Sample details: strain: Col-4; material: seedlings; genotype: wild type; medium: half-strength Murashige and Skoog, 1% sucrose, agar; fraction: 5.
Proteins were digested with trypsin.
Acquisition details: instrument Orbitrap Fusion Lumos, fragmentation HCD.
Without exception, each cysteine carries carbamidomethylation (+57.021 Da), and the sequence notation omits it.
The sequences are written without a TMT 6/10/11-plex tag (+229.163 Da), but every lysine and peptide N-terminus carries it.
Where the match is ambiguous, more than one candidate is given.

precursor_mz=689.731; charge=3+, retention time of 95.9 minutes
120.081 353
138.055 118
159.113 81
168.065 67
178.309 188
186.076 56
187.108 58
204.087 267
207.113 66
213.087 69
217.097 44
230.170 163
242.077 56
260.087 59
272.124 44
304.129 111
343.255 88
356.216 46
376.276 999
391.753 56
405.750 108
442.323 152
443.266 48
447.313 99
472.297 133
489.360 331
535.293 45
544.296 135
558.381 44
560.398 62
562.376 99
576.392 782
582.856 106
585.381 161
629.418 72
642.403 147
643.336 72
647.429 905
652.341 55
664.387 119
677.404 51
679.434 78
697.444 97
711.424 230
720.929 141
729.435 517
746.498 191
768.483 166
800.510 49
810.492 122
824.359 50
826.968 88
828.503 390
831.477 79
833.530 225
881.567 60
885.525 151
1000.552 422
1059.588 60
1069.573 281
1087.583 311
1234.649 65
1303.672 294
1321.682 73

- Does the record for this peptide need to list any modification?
  No, nothing to report.

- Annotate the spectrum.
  {"120.081": "imm F", "159.113": "internal-SV-CO", "187.108": "internal-SV", "230.170": "cleaved tag", "242.077": "internal-GDS-H2O", "260.087": "internal-GDS", "272.124": "internal-VGD", "343.255": "b1+", "376.276": "y1+", "472.297": "b2+", "489.360": "y2+", "558.381": "y3-H2O+", "576.392": "y3+", "585.381": "b3+", "629.418": "y4-H2O+", "642.403": "b4+", "647.429": "y4+", "711.424": "b5-H2O+", "729.435": "b5+", "746.498": "y5+", "800.510": "a6+", "810.492": "b6-H2O+", "828.503": "b6+", "833.530": "y6+", "885.525": "b7+", "1000.552": "b8+", "1059.588": "a9+", "1069.573": "b9-H2O+", "1087.583": "b9+", "1234.649": "b10+", "1303.672": "b11-H2O+", "1321.682": "b11+"}

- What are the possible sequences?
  {"IEIGSVGDSFSVASLK": "99%"}